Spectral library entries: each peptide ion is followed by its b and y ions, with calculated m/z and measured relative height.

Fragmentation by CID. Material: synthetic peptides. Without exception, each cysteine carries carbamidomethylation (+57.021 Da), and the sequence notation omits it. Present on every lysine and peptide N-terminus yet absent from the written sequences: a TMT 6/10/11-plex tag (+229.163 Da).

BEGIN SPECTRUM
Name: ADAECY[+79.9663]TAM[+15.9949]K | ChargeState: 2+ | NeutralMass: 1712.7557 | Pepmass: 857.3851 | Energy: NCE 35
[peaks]
mz = 301.207, abundance = 4, label = b1+
mz = 376.276, abundance = 20, label = y1+
mz = 416.234, abundance = 46, label = b2+
mz = 469.716, abundance = 3, label = y5++
mz = 487.271, abundance = 6, label = b3+
mz = 523.311, abundance = 6, label = y2+
mz = 549.732, abundance = 1, label = y6++
mz = 594.348, abundance = 5, label = y3+
mz = 614.253, abundance = 6, label = y7++
mz = 616.314, abundance = 20, label = b4+
mz = 649.772, abundance = 5, label = y8++
mz = 695.396, abundance = 12, label = y4+
mz = 707.285, abundance = 6, label = y9++
mz = 776.345, abundance = 100, label = b5+
mz = 938.426, abundance = 7, label = y5+
mz = 1019.374, abundance = 5, label = b6+
mz = 1098.456, abundance = 10, label = y6+
mz = 1120.422, abundance = 5, label = b7+
mz = 1191.459, abundance = 9, label = b8+
mz = 1227.499, abundance = 3, label = y7+
mz = 1298.536, abundance = 33, label = y8+
mz = 1338.495, abundance = 11, label = b9+
mz = 1413.563, abundance = 7, label = y9+
END SPECTRUM

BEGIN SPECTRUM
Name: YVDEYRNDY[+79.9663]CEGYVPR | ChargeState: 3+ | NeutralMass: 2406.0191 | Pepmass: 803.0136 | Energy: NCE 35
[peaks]
mz = 272.172, abundance = 21, label = y2+
mz = 360.687, abundance = 3, label = y6++
mz = 371.240, abundance = 10, label = y3+
mz = 393.234, abundance = 10, label = b1+
mz = 440.703, abundance = 3, label = y7++
mz = 492.302, abundance = 10, label = b2+
mz = 528.272, abundance = 19, label = b6++
mz = 534.303, abundance = 8, label = y4+
mz = 562.218, abundance = 4, label = y8++
mz = 585.293, abundance = 31, label = b7++
mz = 591.325, abundance = 39, label = y5+
mz = 607.329, abundance = 100, label = b3+
mz = 642.807, abundance = 98, label = b8++
mz = 676.753, abundance = 5, label = y10++
mz = 720.367, abundance = 10, label = y6+
mz = 736.371, abundance = 74, label = b4+
mz = 754.803, abundance = 39, label = y11++
mz = 764.321, abundance = 67, label = b9++
mz = 836.335, abundance = 94, label = y12++
mz = 844.337, abundance = 9, label = b10++
mz = 880.398, abundance = 9, label = y7+
mz = 899.435, abundance = 11, label = b5+
mz = 900.856, abundance = 26, label = y13++
mz = 908.858, abundance = 27, label = b11++
mz = 937.369, abundance = 19, label = b12++
mz = 958.369, abundance = 9, label = y14++
mz = 1007.904, abundance = 5, label = y15++
mz = 1018.900, abundance = 61, label = b13++
mz = 1055.536, abundance = 8, label = b6+
mz = 1068.435, abundance = 54, label = b14++
mz = 1116.961, abundance = 20, label = b15++
mz = 1123.428, abundance = 39, label = y8+
mz = 1238.455, abundance = 21, label = y9+
mz = 1284.606, abundance = 3, label = b8+
mz = 1352.498, abundance = 7, label = y10+
mz = 1527.635, abundance = 2, label = b9+
END SPECTRUM

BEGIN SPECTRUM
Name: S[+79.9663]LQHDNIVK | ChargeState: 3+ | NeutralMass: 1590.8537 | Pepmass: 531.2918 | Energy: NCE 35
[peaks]
mz = 351.739, abundance = 1, label = y4++
mz = 376.276, abundance = 38, label = y1+
mz = 388.189, abundance = 12, label = b4++
mz = 397.169, abundance = 17, label = b1+
mz = 409.253, abundance = 1, label = y5++
mz = 445.702, abundance = 46, label = b5++
mz = 475.344, abundance = 100, label = y2+
mz = 477.782, abundance = 22, label = y6++
mz = 502.724, abundance = 88, label = b6++
mz = 510.253, abundance = 26, label = b2+
mz = 541.811, abundance = 3, label = y7++
mz = 559.266, abundance = 94, label = b7++
mz = 588.428, abundance = 16, label = y3+
mz = 598.353, abundance = 6, label = y8++
mz = 608.800, abundance = 17, label = b8++
mz = 638.311, abundance = 15, label = b3+
mz = 702.471, abundance = 23, label = y4+
mz = 775.370, abundance = 5, label = b4+
mz = 817.498, abundance = 10, label = y5+
END SPECTRUM

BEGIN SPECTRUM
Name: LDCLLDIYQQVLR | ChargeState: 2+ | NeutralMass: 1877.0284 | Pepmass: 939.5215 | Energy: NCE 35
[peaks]
mz = 343.254, abundance = 7, label = b1+
mz = 387.271, abundance = 2, label = y3+
mz = 458.281, abundance = 49, label = b2+
mz = 515.330, abundance = 4, label = y4+
mz = 618.312, abundance = 18, label = b3+
mz = 643.389, abundance = 6, label = y5+
mz = 731.396, abundance = 21, label = b4+
mz = 806.452, abundance = 20, label = y6+
mz = 844.480, abundance = 21, label = b5+
mz = 919.536, abundance = 90, label = y7+
mz = 959.507, abundance = 100, label = b6+
mz = 1034.563, abundance = 27, label = y8+
mz = 1072.591, abundance = 28, label = b7+
mz = 1147.647, abundance = 20, label = y9+
mz = 1235.654, abundance = 13, label = b8+
mz = 1260.731, abundance = 11, label = y10+
mz = 1363.713, abundance = 8, label = b9+
mz = 1420.762, abundance = 51, label = y11+
mz = 1491.771, abundance = 6, label = b10+
mz = 1535.789, abundance = 23, label = y12+
mz = 1590.840, abundance = 6, label = b11+
mz = 1703.924, abundance = 8, label = b12+
END SPECTRUM